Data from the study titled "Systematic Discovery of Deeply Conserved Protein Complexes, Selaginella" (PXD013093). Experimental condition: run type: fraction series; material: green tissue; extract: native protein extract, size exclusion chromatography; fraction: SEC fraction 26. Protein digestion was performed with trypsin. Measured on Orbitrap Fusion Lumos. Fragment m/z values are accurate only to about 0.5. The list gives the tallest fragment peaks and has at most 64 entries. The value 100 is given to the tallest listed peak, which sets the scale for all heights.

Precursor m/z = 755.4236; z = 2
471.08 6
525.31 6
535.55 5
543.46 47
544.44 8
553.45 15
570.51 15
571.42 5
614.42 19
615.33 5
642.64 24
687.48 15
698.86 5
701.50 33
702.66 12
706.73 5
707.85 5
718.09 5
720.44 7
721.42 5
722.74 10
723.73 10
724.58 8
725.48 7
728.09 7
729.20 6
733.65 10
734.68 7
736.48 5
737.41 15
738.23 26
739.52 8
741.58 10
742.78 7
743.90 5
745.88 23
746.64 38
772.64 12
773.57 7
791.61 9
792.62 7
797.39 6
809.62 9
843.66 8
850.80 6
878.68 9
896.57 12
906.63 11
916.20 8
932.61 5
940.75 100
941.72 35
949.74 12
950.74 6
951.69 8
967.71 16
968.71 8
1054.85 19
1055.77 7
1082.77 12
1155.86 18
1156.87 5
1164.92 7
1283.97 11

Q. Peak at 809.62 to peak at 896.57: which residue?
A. The difference is 86.95, which corresponds to serine (S), residue mass 87.03.

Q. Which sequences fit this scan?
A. IIGATNPAASAPGTIR - 0.99

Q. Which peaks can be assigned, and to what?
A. 471.08 y10++ | 543.46 y5 | 544.44 y5 M+1 | 553.45 b6-NH3 | 570.51 b6 | 571.42 b6 M+1 | 614.42 y6 | 615.33 y6 M+1 | 642.64 y14++ | 701.50 y7 | 702.66 y7 M+1 | 720.44 b8-H2O | 746.64 parent-H2O++ | 772.64 y8 | 773.57 y8 M+1 | 791.61 b9-H2O | 809.62 b9 | 843.66 y9 | 878.68 b10-H2O | 896.57 b10 | 940.75 y10 | 941.72 y10 M+1 | 949.74 b11-H2O | 967.71 b11 | 968.71 b11 M+1 | 1054.85 y11 | 1055.77 y11 M+1 | 1155.86 y12 | 1156.87 y12 M+1 | 1283.97 y14